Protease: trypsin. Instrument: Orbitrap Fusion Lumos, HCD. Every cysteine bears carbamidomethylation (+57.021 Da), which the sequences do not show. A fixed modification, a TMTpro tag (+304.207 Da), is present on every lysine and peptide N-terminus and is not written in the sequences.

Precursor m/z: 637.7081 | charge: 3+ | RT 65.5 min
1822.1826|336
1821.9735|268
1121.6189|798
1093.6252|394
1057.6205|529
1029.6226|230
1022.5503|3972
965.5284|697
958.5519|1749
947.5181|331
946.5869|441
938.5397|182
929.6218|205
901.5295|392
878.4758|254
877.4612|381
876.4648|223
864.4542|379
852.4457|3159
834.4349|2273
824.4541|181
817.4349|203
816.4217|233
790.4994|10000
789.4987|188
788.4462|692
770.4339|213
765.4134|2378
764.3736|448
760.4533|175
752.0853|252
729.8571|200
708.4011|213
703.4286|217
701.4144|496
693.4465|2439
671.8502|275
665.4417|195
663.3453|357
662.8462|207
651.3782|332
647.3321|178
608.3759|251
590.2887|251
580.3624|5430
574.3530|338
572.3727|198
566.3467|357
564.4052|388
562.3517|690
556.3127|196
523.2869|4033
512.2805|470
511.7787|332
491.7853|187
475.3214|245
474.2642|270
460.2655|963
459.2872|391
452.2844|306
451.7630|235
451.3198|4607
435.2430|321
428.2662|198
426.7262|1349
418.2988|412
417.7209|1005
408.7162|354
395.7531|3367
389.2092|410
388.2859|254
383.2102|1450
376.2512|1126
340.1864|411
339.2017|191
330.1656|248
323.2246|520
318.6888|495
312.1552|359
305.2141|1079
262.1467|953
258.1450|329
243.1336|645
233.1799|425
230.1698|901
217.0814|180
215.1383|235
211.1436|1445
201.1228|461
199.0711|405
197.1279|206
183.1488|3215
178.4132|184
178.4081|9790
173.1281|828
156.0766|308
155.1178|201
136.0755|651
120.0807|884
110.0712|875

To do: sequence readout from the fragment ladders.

The 3+ precursor ion, m/z 637.7081, has neutral mass 1910.102 Da.

y ladder, starting at 19.018 for water plus a proton, read from the C-terminus:
y1 451.3198: +432.3020 = K(+304.21)
y2 580.3624: +129.0426 = E
y3 693.4465: +113.0841 = L/I
y4 790.4994: +97.0529 = P
y(n) 946.5869: +156.0875 = maybe R, or G + V; order not shown
Subtracting the last y ion from MH+: 964.52 = an unresolved gap

From the N-terminus, the b series, with one proton (1.007) as its origin:
b1 376.2512: +375.2439 = A with the terminal +304.21
b2 523.2869: +147.0357 = M(+15.99)
b4 765.4134: +242.1265 = maybe E + L/I; order not shown
b5 852.4457: +87.0323 = S
b6 965.5284: +113.0827 = L/I
b7 1022.5503: +57.0219 = G
b8 1121.6189: +99.0686 = V

Together the steps give AM(ox)(242.1265 Da)SLGVPLEK, with each open stretch written as its mass. I and L are not distinguished.

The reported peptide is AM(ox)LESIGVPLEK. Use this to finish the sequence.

Gap 242.1265 -> LE (242.127)
Total: 1910.104 Da calculated, 1910.102 Da from the precursor.

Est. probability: 0.99
Peak labels:
ion	m/z
y4+	790.4994
y2+	580.3624
y1+	451.3198
b2+	523.2869
b7+	1022.5503
y4++	395.7531
internal PL-CO	183.1488
b5+	852.4457
y3+	693.4465
b4+	765.4134
b5-H2O+	834.4349
b7-CH4SO+	958.5519
internal PL	211.1436
b1+	376.2512
whole tag	305.2141
internal SI-CO	173.1281
b8+	1121.6189
b6+	965.5284
b5-CH4SO+	788.4462
y2-H2O+	562.3517
internal LE	243.1336
b8-CH4SO+	1057.6205
b4-CH4SO+	701.4144
internal SI	201.1228
y6+	946.5869
internal PLE	340.1864
internal ES-H2O	199.0711
a8+	1093.6252
b6-CH4SO+	901.5295
b2-CH4SO+	459.2872
internal LES-H2O	312.1552
b6-H2O+	947.5181
internal SIG	258.1450
a3+	608.3759
internal LES	330.1656
internal LE-CO	215.1383
internal VP	197.1279
b3-CH4SO+	572.3727
a5+	824.4541
internal ES	217.0814